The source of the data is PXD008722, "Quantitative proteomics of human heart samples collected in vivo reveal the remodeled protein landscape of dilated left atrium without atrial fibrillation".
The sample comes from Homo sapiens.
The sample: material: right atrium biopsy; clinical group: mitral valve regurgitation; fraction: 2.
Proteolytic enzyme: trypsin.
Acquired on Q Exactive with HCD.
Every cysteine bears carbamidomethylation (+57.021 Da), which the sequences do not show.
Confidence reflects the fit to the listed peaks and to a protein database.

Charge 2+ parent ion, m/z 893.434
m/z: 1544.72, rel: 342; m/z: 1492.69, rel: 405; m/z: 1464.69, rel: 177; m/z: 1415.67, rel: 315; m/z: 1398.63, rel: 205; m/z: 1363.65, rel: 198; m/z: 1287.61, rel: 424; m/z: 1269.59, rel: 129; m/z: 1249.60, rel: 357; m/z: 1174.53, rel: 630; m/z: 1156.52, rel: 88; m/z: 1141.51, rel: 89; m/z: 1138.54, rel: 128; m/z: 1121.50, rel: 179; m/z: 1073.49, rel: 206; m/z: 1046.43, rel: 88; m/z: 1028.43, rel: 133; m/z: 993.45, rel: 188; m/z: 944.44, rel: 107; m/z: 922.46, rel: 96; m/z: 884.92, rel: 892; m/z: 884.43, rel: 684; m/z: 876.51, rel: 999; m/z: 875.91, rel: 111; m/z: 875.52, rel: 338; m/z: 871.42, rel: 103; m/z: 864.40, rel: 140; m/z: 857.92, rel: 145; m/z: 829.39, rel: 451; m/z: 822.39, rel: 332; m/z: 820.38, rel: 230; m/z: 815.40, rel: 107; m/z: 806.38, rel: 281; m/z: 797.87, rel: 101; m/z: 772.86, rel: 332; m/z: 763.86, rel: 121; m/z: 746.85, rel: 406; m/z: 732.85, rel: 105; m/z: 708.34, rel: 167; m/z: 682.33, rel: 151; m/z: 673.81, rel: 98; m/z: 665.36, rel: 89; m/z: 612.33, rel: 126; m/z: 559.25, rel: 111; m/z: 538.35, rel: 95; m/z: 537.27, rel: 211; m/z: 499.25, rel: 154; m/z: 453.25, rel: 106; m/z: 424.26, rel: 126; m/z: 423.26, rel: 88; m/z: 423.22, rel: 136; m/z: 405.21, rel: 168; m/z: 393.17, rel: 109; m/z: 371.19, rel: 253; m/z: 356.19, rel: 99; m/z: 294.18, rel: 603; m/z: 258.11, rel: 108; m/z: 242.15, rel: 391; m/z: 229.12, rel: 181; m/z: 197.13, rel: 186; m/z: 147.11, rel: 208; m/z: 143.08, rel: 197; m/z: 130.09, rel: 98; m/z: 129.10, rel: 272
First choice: AAVEQLTEEQKNEFK and a sodium ion in place of a proton (+21.982 Da), position not fixed by the fragments
Certainty: 90%
Species: Homo sapiens
Annotation:
y1-H2O+: 129.10
y1-NH3+: 130.09
b2+: 143.08
y1+: 147.11
internal VE: 229.12
b3+: 242.15
internal EQ: 258.11
y2+: 294.18
b4+: 371.19
y3-H2O+: 405.21
y3+: 423.22
b5+: 499.25
y4+: 537.27
b6+: 612.33
y5+: 665.36
b12-NH3++: 673.81
b12++: 682.33
y11++: 708.34
b13++: 746.85
y12-H2O++: 763.86
y12++: 772.86
b14++: 820.38
y13++: 822.39
y14++: 857.92
b8+: 864.40
parent-H2O++: 884.43
parent-NH3++: 884.92
y7+: 922.46
b9+: 993.45
y8+: 1073.49
b10+: 1121.50
y9-H2O+: 1156.52
y9+: 1174.53
b11+: 1249.60
y10+: 1287.61
b12+: 1363.65
y11+: 1415.67
a13+: 1464.69
b13+: 1492.69
y12+: 1544.72